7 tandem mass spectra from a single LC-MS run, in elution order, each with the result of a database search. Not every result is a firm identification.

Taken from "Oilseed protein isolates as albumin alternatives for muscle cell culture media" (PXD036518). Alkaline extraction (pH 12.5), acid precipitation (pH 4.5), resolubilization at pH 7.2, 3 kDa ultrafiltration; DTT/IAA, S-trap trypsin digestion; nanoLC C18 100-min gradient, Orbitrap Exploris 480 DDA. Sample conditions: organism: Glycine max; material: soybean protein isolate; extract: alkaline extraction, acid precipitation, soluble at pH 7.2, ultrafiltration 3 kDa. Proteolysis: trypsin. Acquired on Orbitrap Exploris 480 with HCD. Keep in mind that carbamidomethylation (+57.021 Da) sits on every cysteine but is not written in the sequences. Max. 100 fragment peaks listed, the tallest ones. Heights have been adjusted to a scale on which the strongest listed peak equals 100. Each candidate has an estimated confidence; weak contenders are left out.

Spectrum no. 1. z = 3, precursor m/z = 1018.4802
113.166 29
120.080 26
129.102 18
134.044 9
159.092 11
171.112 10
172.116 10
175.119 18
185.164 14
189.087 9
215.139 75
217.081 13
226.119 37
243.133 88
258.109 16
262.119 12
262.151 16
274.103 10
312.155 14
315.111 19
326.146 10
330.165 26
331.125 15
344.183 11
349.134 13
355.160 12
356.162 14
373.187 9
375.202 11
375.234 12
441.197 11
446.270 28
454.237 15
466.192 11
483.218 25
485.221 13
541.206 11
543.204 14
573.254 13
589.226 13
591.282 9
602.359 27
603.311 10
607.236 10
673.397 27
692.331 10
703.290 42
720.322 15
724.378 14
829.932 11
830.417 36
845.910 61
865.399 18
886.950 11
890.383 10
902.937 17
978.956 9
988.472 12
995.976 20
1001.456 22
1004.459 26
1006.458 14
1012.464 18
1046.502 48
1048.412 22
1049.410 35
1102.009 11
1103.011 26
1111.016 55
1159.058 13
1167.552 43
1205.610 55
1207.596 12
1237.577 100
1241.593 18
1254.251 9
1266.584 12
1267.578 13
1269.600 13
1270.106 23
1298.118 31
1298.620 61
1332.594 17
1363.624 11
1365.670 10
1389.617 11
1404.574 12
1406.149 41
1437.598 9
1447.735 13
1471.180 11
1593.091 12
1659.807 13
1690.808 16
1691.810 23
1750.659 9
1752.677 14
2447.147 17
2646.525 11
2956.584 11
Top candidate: unassigned

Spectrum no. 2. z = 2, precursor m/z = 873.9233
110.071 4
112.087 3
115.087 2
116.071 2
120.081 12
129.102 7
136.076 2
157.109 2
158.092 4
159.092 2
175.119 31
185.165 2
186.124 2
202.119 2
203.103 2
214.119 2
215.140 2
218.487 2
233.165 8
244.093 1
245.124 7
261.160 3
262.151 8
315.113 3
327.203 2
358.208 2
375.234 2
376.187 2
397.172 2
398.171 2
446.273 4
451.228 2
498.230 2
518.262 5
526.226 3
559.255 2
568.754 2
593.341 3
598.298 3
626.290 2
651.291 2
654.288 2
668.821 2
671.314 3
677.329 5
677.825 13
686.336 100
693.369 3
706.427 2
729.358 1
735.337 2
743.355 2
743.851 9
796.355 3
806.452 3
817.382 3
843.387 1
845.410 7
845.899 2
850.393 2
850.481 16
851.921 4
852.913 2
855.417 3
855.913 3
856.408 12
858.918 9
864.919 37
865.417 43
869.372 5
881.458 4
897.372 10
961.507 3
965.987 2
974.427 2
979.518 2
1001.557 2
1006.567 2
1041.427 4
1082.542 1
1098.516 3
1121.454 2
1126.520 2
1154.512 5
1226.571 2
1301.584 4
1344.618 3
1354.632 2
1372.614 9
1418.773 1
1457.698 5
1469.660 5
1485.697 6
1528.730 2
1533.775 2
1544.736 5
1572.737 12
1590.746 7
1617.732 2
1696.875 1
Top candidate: LFDQQNEGSIFAISR with a sodium ion in place of a proton (+21.982 Da) (unlocalised), probability 90%
What each peak is: 175.119: y1; 262.151: y2; 375.234: y3; 446.273: y4; 593.341: y5; 706.427: y6; 850.481: y8; 979.518: y9; 743.851: y13 2+; 817.382: y14 2+; 261.160: b2; 398.171: b3; 526.226: b4; 654.288: b5; 897.372: b7; 1041.427: b9; 1154.512: b10; 1301.584: b11; 1372.614: b12; 1485.697: b13; 1572.737: b14; 157.109: y1-H2O; 158.092: y1-NH3; 245.124: y2-NH3; 358.208: y3-NH3; 961.507: y9-H2O; 1469.660: y13-NH3; 735.337: y13-NH3 2+; 233.165: a2; 498.230: a4; 626.290: a5; 869.372: a7; 1126.520: a10; 1344.618: a12; 1457.698: a13; 1544.736: a14; 864.919: precursor-H2O 2+; 865.417: precursor-NH3 2+; 244.093: NE internal; 112.087: imm R-NH3; 120.081: imm F

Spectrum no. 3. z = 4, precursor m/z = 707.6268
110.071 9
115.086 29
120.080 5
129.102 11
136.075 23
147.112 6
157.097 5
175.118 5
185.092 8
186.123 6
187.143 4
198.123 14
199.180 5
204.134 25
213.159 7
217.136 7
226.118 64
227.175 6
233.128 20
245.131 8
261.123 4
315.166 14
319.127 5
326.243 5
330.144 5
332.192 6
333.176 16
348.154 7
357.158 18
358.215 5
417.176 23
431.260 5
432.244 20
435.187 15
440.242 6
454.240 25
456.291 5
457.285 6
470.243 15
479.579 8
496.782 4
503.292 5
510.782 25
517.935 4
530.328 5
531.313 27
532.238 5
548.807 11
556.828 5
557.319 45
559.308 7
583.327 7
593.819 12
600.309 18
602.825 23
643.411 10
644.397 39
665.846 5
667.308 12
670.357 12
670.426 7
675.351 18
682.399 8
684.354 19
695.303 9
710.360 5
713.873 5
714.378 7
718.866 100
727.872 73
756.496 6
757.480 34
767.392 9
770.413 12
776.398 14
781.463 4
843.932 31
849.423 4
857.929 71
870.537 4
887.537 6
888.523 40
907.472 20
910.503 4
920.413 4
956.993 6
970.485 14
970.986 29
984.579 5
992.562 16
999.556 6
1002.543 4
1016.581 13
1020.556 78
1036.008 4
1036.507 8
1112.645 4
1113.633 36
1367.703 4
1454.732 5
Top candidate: TLNRN[+0.9840]GLHLPSYSPYPQMIIVVQ[+0.9840]GK, probability 85%; or TLN[+0.9840]RNGLHLPSYSPYPQMIIVVQ[+0.9840]GK, probability 10%
What each peak is for the first candidate: 147.112: y1; 204.134: y2; 333.176: y3; 432.244: y4; 531.313: y5; 644.397: y6; 757.480: y7; 888.523: y8; 1016.581: y9; 1113.633: y10; 557.319: y10 2+; 600.309: b5; 770.413: b7; 907.472: b8; 454.240: b8 2+; 1020.556: b9; 510.782: b9 2+; 559.308: b10 2+; 602.825: b11 2+; 1367.703: b12; 684.354: b12 2+; 1454.732: b13; 727.872: b13 2+; 776.398: b14 2+; 517.935: b14 3+; 857.929: b15 2+; 970.485: b17 2+; 1036.008: b18 2+; 129.102: y1-H2O; 186.123: y2-H2O; 315.166: y3-H2O; 999.556: y9-NH3; 548.807: y10-NH3 2+; 1002.543: b9-H2O; 593.819: b11-H2O 2+; 675.351: b12-H2O 2+; 718.866: b13-H2O 2+; 767.392: b14-H2O 2+; 849.423: b15-NH3 2+; 187.143: a2; 992.562: a9; 157.097: PS-CO internal; 185.092: PS internal; 198.123: PQ-CO internal; 199.180: II-CO internal; 213.159: IV internal; 217.136: MI-CO internal; 226.118: PQ internal; 227.175: II internal; 233.128: PY-CO internal; 245.131: MI internal; 261.123: PY internal; 326.243: IIV internal; 330.144: PSY-H2O internal; 348.154: PSY internal; 357.158: PQM internal; 358.215: MII internal; 435.187: PSYS internal; 457.285: MIIV internal; 470.243: PQMI internal; 532.238: PSYSP internal; 583.327: PQMII internal; 682.399: PQMIIV internal; 695.303: PSYSPY internal; 110.071: imm H; 136.075: imm Y; 970.986: b17 2+ isotope; 1036.507: b18 2+ isotope

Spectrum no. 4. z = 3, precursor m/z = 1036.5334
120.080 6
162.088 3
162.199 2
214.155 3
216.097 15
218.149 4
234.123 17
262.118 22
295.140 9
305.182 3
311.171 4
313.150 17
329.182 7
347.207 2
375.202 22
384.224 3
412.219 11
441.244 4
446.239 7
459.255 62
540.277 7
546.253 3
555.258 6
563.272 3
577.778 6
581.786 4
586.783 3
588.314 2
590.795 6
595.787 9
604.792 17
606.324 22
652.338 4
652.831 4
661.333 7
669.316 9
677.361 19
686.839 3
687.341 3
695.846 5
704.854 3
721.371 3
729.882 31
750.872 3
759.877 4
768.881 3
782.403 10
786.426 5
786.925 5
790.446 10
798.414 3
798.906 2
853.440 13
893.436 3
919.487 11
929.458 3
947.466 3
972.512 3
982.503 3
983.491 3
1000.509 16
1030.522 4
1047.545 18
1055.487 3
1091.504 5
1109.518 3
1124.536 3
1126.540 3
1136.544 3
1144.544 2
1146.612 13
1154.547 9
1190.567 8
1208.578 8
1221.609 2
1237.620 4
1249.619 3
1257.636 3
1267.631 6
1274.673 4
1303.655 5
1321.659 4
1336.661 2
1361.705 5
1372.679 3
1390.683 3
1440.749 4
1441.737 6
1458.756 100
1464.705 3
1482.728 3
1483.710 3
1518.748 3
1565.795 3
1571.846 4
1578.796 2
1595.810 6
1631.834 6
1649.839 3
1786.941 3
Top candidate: NFLAGSK[+162.0528]DNVISQIPSQVQELAFPGSAK, probability 80%
What each peak is: 218.149: y2; 305.182: y3; 459.255: y5; 606.324: y6; 677.361: y7; 790.446: y8; 919.487: y9; 1047.545: y10; 1146.612: y11; 1274.673: y12; 1361.705: y13; 1458.756: y14; 729.882: y14 2+; 1571.846: y15; 786.426: y15 2+; 1786.941: y17; 262.118: b2; 375.202: b3; 446.239: b4; 1109.518: b9; 555.258: b9 2+; 1208.578: b10; 604.792: b10 2+; 1321.659: b11; 661.333: b11 2+; 704.854: b12 2+; 768.881: b13 2+; 1649.839: b14; 441.244: y5-H2O; 588.314: y6-H2O; 1257.636: y12-NH3; 1440.749: y14-H2O; 1441.737: y14-NH3; 721.371: y14-NH3 2+; 1091.504: b9-H2O; 546.253: b9-H2O 2+; 1190.567: b10-H2O; 595.787: b10-H2O 2+; 1303.655: b11-H2O; 1390.683: b12-H2O; 695.846: b12-H2O 2+; 1518.748: b13-H2O; 759.877: b13-H2O 2+; 1631.834: b14-H2O; 234.123: a2; 347.207: a3; 1030.522: precursor-H2O 3+; 216.097: SQ internal; 295.140: PSQ-H2O internal; 311.171: ISQ-H2O internal; 313.150: PSQ internal; 329.182: ISQ internal; 412.219: PSQV internal; 540.277: PSQVQ internal; 669.316: PSQVQE internal; 120.080: imm F; 786.925: y15 2+ isotope

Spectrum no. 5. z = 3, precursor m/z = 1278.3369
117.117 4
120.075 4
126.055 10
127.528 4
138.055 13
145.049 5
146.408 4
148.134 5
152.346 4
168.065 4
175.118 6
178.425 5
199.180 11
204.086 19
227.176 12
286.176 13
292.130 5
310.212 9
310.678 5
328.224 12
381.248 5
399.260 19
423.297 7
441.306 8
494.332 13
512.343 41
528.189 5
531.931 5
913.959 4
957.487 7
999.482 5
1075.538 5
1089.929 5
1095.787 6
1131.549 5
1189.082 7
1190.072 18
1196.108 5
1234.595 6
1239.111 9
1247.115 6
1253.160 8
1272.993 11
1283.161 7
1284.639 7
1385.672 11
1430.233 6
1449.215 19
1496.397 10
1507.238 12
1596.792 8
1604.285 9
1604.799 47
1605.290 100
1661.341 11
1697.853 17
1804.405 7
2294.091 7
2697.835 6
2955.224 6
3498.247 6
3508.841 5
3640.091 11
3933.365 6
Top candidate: LITLAIPVN[+0.9840]KPGRFESFFLSSTEAQQSYLQGFSR, probability 40%
What each peak is: 175.118: y1; 957.487: y8; 1284.639: y11; 1449.215: y25 2+; 1604.799: y28 2+; 1661.341: y29 2+; 227.176: b2; 328.224: b3; 441.306: b4; 512.343: b5; 2294.091: y20-H2O; 310.212: b3-H2O; 423.297: b4-H2O; 494.332: b5-H2O; 1430.233: b26-NH3 2+; 199.180: a2; 286.176: TLA internal; 292.130: GFS internal; 381.248: AIPV internal; 399.260: ITLA internal; 1605.290: y28 2+ isotope

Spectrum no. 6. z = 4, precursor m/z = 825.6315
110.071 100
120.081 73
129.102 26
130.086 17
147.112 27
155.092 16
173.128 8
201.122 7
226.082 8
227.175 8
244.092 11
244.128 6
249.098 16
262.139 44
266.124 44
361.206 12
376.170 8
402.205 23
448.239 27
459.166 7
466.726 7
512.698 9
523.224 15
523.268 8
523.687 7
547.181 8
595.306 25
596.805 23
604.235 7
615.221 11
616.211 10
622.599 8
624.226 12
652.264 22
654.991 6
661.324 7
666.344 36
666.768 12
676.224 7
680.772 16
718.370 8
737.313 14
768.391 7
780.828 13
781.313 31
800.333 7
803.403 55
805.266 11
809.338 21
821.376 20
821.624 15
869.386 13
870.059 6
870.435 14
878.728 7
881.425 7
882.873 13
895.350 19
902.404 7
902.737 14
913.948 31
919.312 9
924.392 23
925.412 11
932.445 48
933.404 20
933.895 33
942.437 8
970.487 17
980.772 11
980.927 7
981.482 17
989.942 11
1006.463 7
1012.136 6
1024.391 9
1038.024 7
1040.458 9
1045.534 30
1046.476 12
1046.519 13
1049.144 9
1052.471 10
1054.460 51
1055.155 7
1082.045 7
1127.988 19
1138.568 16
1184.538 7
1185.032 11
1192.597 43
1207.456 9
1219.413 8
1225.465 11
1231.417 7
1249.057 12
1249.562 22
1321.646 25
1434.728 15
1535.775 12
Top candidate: no confident match

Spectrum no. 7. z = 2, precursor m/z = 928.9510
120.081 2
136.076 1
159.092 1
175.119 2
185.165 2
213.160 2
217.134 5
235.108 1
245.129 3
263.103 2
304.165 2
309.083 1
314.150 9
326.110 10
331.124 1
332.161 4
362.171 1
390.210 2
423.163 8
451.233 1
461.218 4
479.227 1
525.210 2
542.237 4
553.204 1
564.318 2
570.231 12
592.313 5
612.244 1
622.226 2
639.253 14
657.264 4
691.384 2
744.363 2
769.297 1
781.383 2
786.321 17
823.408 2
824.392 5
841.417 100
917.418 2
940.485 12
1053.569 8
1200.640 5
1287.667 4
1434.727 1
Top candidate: NNN[-17.0265]PFSFLVPPQESQR, probability 55%; or N[-17.0265]NNPFSFLVPPQESQR, probability 10%; or NN[-17.0265]NPFSFLVPPQESQR, probability 10%
What each peak is for the first candidate: 175.119: y1; 390.210: y3; 744.363: y6; 841.417: y7; 940.485: y8; 1053.569: y9; 1200.640: y10; 1287.667: y11; 1434.727: y12; 326.110: b3; 423.163: b4; 570.231: b5; 657.264: b6; 917.418: b8; 823.408: y7-H2O; 824.392: y7-NH3; 592.313: y10-NH3 2+; 309.083: b3-NH3; 553.204: b5-NH3; 639.253: b6-H2O; 786.321: b7-H2O; 542.237: a5; 185.165: LV-CO internal; 213.160: LV internal; 217.134: PF-CO internal; 235.108: FS internal; 245.129: PF internal; 314.150: PFS-H2O internal; 332.161: PFS internal; 479.227: PFSF internal; 691.384: PFSFLV internal; 120.081: imm F